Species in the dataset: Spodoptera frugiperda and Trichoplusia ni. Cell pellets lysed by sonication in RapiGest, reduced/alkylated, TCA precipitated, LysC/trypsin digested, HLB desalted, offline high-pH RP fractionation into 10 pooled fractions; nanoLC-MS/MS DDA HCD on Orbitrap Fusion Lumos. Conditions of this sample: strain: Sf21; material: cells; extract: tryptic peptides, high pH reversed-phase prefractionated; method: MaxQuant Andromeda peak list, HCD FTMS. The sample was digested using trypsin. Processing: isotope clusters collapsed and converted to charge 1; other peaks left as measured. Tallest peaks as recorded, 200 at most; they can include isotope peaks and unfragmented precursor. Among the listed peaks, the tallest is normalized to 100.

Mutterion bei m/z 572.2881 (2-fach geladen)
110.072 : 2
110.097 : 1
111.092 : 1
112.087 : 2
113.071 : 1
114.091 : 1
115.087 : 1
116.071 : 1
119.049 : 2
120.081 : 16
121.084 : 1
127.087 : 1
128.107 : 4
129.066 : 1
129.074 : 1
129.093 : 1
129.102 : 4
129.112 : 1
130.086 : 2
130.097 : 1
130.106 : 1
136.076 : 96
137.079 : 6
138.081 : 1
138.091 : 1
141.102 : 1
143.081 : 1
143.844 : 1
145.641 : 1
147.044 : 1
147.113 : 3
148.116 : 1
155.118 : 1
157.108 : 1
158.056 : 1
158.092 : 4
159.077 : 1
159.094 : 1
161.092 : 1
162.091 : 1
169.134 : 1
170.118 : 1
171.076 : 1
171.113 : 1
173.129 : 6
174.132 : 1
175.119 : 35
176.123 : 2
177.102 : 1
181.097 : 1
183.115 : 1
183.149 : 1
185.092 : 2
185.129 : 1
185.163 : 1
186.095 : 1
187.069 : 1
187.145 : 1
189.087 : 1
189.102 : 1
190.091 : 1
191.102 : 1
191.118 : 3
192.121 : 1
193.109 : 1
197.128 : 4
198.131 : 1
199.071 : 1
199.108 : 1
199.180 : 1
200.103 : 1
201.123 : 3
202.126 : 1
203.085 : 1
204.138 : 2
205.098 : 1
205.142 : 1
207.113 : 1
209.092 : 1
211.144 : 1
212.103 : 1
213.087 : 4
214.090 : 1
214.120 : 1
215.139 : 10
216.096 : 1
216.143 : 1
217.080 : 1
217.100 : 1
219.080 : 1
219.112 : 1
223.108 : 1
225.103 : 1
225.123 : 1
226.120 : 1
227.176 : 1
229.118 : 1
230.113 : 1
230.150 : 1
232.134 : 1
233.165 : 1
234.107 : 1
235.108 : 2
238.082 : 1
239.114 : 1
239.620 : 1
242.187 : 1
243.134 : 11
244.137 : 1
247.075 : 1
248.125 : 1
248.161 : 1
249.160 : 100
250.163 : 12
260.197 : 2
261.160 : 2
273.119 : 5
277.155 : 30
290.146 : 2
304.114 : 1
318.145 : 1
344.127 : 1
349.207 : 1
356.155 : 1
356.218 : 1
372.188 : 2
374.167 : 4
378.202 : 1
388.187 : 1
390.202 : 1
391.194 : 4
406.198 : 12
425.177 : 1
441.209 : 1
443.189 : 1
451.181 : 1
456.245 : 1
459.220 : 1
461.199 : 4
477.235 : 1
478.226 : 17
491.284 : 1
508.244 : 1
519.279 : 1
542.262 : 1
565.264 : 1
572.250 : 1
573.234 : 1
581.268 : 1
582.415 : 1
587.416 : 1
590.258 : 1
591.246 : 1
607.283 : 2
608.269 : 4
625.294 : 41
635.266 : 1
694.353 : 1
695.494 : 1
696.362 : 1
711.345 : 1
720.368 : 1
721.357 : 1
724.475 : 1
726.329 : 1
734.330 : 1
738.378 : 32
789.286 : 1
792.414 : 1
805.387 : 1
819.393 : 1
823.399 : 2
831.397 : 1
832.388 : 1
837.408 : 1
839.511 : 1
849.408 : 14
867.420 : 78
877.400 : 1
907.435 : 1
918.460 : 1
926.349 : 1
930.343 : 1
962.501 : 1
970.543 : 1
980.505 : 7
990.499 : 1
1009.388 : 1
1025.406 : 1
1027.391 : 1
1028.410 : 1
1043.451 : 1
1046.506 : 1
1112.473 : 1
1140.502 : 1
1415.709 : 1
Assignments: 112.087 = R-NH3 immonium, 120.081 = F immonium, 121.084 = F immonium isotope, 129.112 = R immonium, 136.076 = Y immonium, 137.079 = Y immonium isotope, 138.081 = Y immonium 2nd isotope, 157.108 = y(1)-H2O, 158.092 = y(1)-NH3, 159.094 = y(1)-NH3 isotope, 161.092 = ST-CO internal, 171.076 = ST-H2O internal, 175.119 = y(1), 176.123 = y(1) isotope, 189.087 = ST internal, 190.091 = ST internal isotope, 199.071 = TD-H2O internal, 207.113 = FS-CO internal, 215.139 = IE-CO internal, 216.143 = IE-CO internal isotope, 217.080 = TD internal, 225.123 = IE-H2O internal, 233.165 = IF-CO internal, 235.108 = FS internal, 243.134 = IE internal, 244.137 = IE internal isotope, 249.160 = a(2), 250.163 = a(2) isotope, 261.160 = IF internal, 273.119 = y(2)-NH3, 277.155 = b(2), 290.146 = y(2), 304.114 = STD internal, 356.218 = IEI internal, 374.167 = y(3)-NH3, 378.202 = a(3), 388.187 = b(3)-H2O, 390.202 = EIF internal, 391.194 = y(3), 406.198 = b(3), 451.181 = FSTD internal, 461.199 = y(4)-NH3, 477.235 = EIFS internal, 478.226 = y(4), 491.284 = a(4), 519.279 = b(4), 607.283 = y(5)-H2O, 608.269 = y(5)-NH3, 625.294 = y(5), 720.368 = y(6)-H2O, 721.357 = y(6)-NH3, 738.378 = y(6), 849.408 = y(7)-H2O, 867.420 = y(7), 962.501 = y(8)-H2O, 980.505 = y(8)
Proposed peptide: YIEIFSTDR
Reliability: 0.99
Other possibilities: n/a
PTMs: none; Molecular formula: C52H78N12O17; Calculated monoisotopic mass: 1142.5608 Da; Explained intensity: 86%; Cleavages seen: 8 of 8; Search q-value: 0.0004; Neutral mass: 1142.562 Da